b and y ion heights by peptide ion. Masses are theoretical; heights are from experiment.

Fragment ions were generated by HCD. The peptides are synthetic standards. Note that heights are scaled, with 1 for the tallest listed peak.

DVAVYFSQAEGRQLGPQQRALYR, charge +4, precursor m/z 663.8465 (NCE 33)
mz:756.726 ab:1.00 y19^3+
mz:813.428 ab:0.59 y21^3+
mz:702.371 ab:0.41 y18^3+
mz:286.140 ab:0.35 b3
mz:789.749 ab:0.31 y20^3+
mz:215.103 ab:0.31 b2
mz:910.430 ab:0.17 b8
mz:653.349 ab:0.17 y17^3+
mz:175.119 ab:0.10 y1
mz:385.208 ab:0.06 b4
mz:514.959 ab:0.05 y13^3+
mz:624.338 ab:0.04 y16^3+
mz:581.652 ab:0.02 y15^3+
mz:557.973 ab:0.02 y14^3+
mz:1053.054 ab:0.02 y18^2+
mz:544.802 ab:0.02 y9^2+
mz:811.402 ab:0.02 b15^2+
mz:665.373 ab:0.01 y11^2+
mz:548.271 ab:0.01 b5

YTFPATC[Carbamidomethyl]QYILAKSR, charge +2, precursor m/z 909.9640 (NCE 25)
mz:704.374 ab:1.00 y12^2+
mz:777.909 ab:0.46 y13^2+
mz:1407.741 ab:0.27 y12
mz:1239.651 ab:0.10 y10
mz:1138.604 ab:0.08 y9
mz:574.367 ab:0.08 y5
mz:1310.688 ab:0.07 y11
mz:262.151 ab:0.07 y2
mz:461.283 ab:0.05 y4
mz:390.246 ab:0.05 y3
mz:687.451 ab:0.05 y6
mz:620.329 ab:0.05 y10^2+
mz:265.118 ab:0.04 b2
mz:850.515 ab:0.04 y7
mz:175.119 ab:0.03 y1
mz:1554.810 ab:0.03 y13
mz:828.432 ab:0.03 y14^2+
mz:978.573 ab:0.03 y8
mz:681.324 ab:0.02 b6
mz:412.187 ab:0.02 b3

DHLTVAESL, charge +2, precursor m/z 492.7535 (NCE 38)
mz:253.093 ab:1.00 b2
mz:366.177 ab:0.63 b3
mz:132.102 ab:0.60 y1
mz:219.134 ab:0.51 y2
mz:467.225 ab:0.43 b4
mz:637.330 ab:0.27 b6
mz:566.293 ab:0.17 b5
mz:619.330 ab:0.08 y6
mz:110.071 ab:0.07 Imm-H
mz:766.373 ab:0.07 b7
mz:853.405 ab:0.01 b8

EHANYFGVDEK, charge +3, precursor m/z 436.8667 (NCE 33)
mz:547.272 ab:1.00 y5
mz:147.113 ab:0.58 y1
mz:276.155 ab:0.41 y2
mz:391.182 ab:0.39 y3
mz:615.252 ab:0.38 b5
mz:452.189 ab:0.37 b4
mz:267.109 ab:0.31 b2
mz:338.146 ab:0.23 b3
mz:490.251 ab:0.10 y4
mz:694.341 ab:0.08 y6

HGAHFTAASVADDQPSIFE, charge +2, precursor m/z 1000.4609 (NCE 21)
mz:926.934 ab:1.00 b18^2+
mz:853.400 ab:0.69 b17^2+
mz:592.298 ab:0.55 y5
mz:1408.624 ab:0.51 b14
mz:704.816 ab:0.21 b14^2+
mz:796.858 ab:0.21 b16^2+
mz:753.342 ab:0.15 b15^2+
mz:1021.447 ab:0.12 y9
mz:720.356 ab:0.11 y6
mz:979.474 ab:0.11 b10
mz:1050.512 ab:0.10 b11
mz:1280.565 ab:0.08 b13
mz:793.374 ab:0.07 b8
mz:880.406 ab:0.06 b9
mz:295.129 ab:0.06 y2
mz:1165.538 ab:0.06 b12
mz:903.421 ab:0.05 y17^2+
mz:835.383 ab:0.05 y7
mz:722.337 ab:0.05 b7
mz:651.300 ab:0.04 b6

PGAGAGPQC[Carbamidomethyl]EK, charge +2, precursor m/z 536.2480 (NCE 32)
mz:974.436 ab:1.00 y10
mz:155.081 ab:0.79 b2
mz:718.319 ab:0.65 y6
mz:226.119 ab:0.36 b3
mz:789.356 ab:0.27 y7
mz:846.377 ab:0.26 y8
mz:917.415 ab:0.22 y9
mz:436.186 ab:0.20 y3

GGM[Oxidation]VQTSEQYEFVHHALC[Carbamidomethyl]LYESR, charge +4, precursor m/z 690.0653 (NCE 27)
mz:262.086 ab:1.00 b3
mz:912.430 ab:0.60 y14^2+
mz:830.899 ab:0.51 y13^2+
mz:757.016 ab:0.50 y18^3+
mz:799.702 ab:0.42 y19^3+
mz:766.377 ab:0.40 y12^2+
mz:827.372 ab:0.35 y6
mz:832.725 ab:0.30 y20^3+
mz:361.154 ab:0.26 b4
mz:1135.021 ab:0.25 y18^2+
mz:554.257 ab:0.22 y4
mz:554.268 ab:0.22 y13^3+
mz:723.334 ab:0.21 y17^3+
mz:976.460 ab:0.20 y15^2+
mz:262.151 ab:0.20 y2
mz:643.309 ab:0.19 y10^2+
mz:1084.497 ab:0.16 y17^2+
mz:489.213 ab:0.15 b5
mz:692.843 ab:0.13 y11^2+
mz:667.341 ab:0.12 y5
mz:1040.981 ab:0.10 y16^2+
mz:574.779 ab:0.09 y9^2+
mz:608.623 ab:0.08 y14^3+
mz:694.323 ab:0.07 y16^3+
mz:1011.493 ab:0.07 y8
mz:651.309 ab:0.07 y15^3+
mz:391.194 ab:0.06 y3
mz:1148.552 ab:0.06 y9
mz:940.456 ab:0.05 y7
mz:511.254 ab:0.05 y12^3+
mz:881.737 ab:0.04 y21^3+
mz:590.260 ab:0.04 b6
mz:175.119 ab:0.03 y1

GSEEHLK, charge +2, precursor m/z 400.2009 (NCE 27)
mz:371.690 ab:1.00 y6^2+
mz:655.341 ab:0.93 y5
mz:526.298 ab:0.52 y4
mz:145.061 ab:0.42 b2
mz:147.113 ab:0.36 y1
mz:260.197 ab:0.27 y2
mz:397.256 ab:0.26 y3
mz:328.174 ab:0.17 y5^2+
mz:653.289 ab:0.13 b6
mz:540.205 ab:0.12 b5
mz:742.373 ab:0.03 y6
mz:274.103 ab:0.02 b3